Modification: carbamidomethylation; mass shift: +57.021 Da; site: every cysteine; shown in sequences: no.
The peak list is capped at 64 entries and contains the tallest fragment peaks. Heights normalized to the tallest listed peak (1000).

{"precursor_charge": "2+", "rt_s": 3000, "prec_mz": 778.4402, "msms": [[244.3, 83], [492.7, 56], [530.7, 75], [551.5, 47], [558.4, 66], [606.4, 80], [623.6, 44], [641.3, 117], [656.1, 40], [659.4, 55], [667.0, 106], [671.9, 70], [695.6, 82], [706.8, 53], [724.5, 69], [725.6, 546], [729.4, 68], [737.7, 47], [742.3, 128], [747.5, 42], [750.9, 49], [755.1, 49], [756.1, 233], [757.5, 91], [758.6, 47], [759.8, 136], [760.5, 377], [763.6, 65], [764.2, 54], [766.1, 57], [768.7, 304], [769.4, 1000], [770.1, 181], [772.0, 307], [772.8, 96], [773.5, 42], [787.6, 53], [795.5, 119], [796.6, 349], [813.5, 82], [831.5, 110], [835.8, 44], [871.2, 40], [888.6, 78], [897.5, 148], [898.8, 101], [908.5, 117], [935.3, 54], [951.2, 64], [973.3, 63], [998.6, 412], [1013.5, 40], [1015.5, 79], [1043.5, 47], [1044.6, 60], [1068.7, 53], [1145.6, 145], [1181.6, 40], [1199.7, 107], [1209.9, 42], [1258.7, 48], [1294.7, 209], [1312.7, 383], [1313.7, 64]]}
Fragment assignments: 244.3 = y2 | 725.6 = y7 | 796.6 = y8 | 897.5 = y9 | 998.6 = y10 | 1145.6 = y11 | 1258.7 = y12 | 558.4 = b5 | 659.4 = b6 | 760.5 = b7 | 831.5 = b8 | 1015.5 = b10 | 1199.7 = b12 | 1312.7 = b13 | 641.3 = b6-H2O | 813.5 = b8-H2O | 1181.6 = b12-H2O | 1294.7 = b13-H2O | 769.4 = prec-H2O²⁺ | 1313.7 = b13+i
Best match: APELFTTAPSLAIPK - 0.99
Elemental formula: C73H118N16O21
Calculated monoisotopic mass: 1554.8657 Da
Mass error: +0.1 ppm
Neutral mass: 1554.866 Da

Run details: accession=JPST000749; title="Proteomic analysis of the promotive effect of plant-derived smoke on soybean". The digesting enzyme was trypsin. Spectrometer: LTQ Orbitrap. Fragment tolerance: 0.5 m/z.